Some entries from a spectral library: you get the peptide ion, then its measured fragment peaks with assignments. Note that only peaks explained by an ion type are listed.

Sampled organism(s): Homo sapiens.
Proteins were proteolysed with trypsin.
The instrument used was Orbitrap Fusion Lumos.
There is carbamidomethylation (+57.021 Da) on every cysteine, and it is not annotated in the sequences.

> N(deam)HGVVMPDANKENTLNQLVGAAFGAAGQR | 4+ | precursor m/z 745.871
```text
175.12(9) "y1+"
243.11(8) "NQ internal"
360.20(11) "y3+"
409.18(10) "b4+"
431.24(16) "y4+"
502.27(14) "y5+"
508.25(26) "b5+"
559.29(55) "y6+"
621.97(13) "b17+++"
622.28(10) "b6-NH3+"
639.29(29) "b6+"
706.36(46) "y7+"
754.84(12) "b14++"
777.40(18) "y8+"
905.46(100) "y10+"
932.43(24) "b17++"
988.98(22) "b18++"
1004.53(46) "y11+"
```
Certainty: fairly high

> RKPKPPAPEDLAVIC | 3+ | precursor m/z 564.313
```text
179.05(100) "y1+"
266.15(4) "PPA internal"
285.20(4) "b2+"
292.13(38) "y2+"
342.13(7) "PED internal"
526.25(4) "PEDLA internal"
558.81(8) "b10++"
615.35(13) "b11++"
650.87(77) "b12++"
691.90(4) "b13-NH3++"
700.41(66) "b13++"
756.95(17) "b14++"
775.49(6) "b7+"
1300.73(5) "b12+"
```
Certainty: high

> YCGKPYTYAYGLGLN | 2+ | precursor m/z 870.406
```text
228.13(47) "y2-H2O+"
246.14(37) "y2+"
292.13(22) "AYG internal"
296.11(25) "a2+"
303.17(32) "y3+"
324.10(100) "b2+"
334.18(23) "YGL internal"
341.22(22) "GLGL internal"
344.16(26) "PYT-H2O internal"
362.17(35) "PYT internal"
381.12(27) "b3+"
509.22(22) "b4+"
525.23(20) "PYTY internal"
596.27(37) "PYTYA internal"
759.34(26) "PYTYAY internal"
1033.44(29) "b8+"
1104.48(80) "b9+"
1267.55(20) "b10+"
1324.57(61) "b11+"
1437.66(30) "b12+"
```
Certainty: high